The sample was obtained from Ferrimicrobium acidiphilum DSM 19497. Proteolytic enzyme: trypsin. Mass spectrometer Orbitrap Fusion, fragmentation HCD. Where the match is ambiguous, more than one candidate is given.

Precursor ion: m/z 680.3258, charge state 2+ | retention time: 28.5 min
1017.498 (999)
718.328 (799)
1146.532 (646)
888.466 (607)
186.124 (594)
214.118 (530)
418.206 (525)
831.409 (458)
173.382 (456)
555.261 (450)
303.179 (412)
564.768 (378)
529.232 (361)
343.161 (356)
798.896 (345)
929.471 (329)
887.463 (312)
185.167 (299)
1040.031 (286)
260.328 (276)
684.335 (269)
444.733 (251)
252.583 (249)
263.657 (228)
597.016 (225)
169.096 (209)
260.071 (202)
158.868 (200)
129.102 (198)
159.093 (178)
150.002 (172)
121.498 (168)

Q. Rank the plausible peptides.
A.
* NVEWLYHN(deam)GAR | 99%

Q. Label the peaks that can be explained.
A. 159.093 is immonium W | 186.124 is a2+ | 214.118 is b2+ | 303.179 is y3+ | 343.161 is b3+ | 418.206 is y4+ | 529.232 is b4+ | 555.261 is y5+ | 564.768 is y9-H2O++ | 718.328 is y6+ | 831.409 is y7+ | 1017.498 is y8+ | 1146.532 is y9+

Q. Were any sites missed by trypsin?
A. No.

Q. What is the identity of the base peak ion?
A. The ion observed at m/z 1017.498 is y8+. It represents the last 8 residues (WLYHNGAR), charge 1+.

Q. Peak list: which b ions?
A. b2, b3 and b4.